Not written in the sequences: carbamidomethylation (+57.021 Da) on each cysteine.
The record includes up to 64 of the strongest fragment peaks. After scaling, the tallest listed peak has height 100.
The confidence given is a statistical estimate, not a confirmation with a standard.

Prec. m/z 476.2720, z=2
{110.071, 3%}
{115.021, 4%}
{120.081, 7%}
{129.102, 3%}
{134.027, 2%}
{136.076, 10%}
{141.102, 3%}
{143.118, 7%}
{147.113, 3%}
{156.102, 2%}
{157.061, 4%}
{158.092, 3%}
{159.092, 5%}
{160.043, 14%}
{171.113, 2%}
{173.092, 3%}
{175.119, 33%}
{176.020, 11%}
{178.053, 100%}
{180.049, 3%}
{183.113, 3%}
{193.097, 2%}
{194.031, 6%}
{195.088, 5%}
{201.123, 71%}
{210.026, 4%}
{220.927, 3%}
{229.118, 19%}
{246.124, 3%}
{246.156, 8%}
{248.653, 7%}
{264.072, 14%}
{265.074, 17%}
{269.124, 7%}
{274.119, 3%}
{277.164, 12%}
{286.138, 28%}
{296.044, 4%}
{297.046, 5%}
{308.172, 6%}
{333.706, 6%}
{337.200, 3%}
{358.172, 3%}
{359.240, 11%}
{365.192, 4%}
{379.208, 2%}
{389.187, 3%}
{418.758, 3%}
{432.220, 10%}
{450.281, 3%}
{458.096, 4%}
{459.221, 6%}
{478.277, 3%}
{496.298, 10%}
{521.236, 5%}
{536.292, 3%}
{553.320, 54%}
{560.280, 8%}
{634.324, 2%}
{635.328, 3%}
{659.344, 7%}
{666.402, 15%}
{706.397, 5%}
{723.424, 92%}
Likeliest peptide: DLGLGHLAR (high, 99%)
Modifications: none
Formula: C41H70N14O12
Precursor error: -0.3 ppm
Organism: Mus musculus
Ions assigned: y1 +R at 175.119, y2 +A at 246.156, y3 +L at 359.240, y4 +H at 496.298, y4++ at 248.653, y5 +G at 553.320, y5++ at 277.164, y6 +L at 666.402, y6++ at 333.706, y7 +G at 723.424, y8++ +L at 418.758, b2 +DL at 229.118, b3 +G at 286.138, y1-NH3 at 158.092, y5-NH3 at 536.292, a2 at 201.123, internal LG-CO at 143.118, internal LG at 171.113, internal GH at 195.088, internal LGH at 308.172, internal GLGH at 365.192, internal GHLA at 379.208, immonium H at 110.071

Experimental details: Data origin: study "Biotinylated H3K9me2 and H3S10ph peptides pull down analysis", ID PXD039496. Sample organism: Mus musculus. Conditions of this sample: strain: EGFP-SSC cell line; material: spermatogonial stem cell lysate; treatment: H3K9me2 peptide bait; time: 48 h differentiation co-culture; extract: biotin-streptavidin peptide pull-down, on-bead digest. Cleaved with trypsin. Spectrometer: Orbitrap Fusion Lumos. Where isotope peaks gave a fragment's charge, it was converted to its singly charged m/z.